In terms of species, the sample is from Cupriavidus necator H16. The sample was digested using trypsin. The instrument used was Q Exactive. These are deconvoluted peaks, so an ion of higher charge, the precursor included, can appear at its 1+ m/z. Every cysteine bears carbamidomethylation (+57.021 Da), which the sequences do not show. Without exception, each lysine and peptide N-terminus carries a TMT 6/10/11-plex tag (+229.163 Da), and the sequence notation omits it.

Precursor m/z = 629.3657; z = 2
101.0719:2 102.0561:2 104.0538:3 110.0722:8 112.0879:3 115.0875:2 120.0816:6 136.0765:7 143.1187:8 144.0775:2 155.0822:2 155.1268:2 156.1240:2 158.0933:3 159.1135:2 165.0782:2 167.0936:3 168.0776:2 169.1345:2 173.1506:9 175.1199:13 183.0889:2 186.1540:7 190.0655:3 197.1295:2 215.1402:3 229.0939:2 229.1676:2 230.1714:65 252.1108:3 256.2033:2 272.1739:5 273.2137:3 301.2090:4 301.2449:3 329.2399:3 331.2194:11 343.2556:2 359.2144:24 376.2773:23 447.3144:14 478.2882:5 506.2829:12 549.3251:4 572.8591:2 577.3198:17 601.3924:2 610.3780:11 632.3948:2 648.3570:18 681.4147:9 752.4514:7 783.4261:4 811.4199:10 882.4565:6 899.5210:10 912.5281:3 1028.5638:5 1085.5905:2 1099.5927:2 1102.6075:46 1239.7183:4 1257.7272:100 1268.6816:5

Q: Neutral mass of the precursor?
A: 1256.717 Da, the result of (m/z minus 1.00728) times 2.

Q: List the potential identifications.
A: EFAAYAK
Confidence: 99%

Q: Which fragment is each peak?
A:
102.0561 imm. E
120.0816 imm. F
136.0765 imm. Y
230.1714 cleaved tag
331.2194 a1
359.2144 b1
376.2773 y1
447.3144 y2
478.2882 a2
506.2829 b2
549.3251 a3
577.3198 b3
610.3780 y3
648.3570 b4
681.4147 y4
752.4514 y5
783.4261 a5
811.4199 b5
882.4565 b6
899.5210 y6
1257.7272 precursor

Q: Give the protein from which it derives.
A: Probable extra-cytoplasmic solute receptor (H16_A3350, Q0K6F2), residues 149 to 155.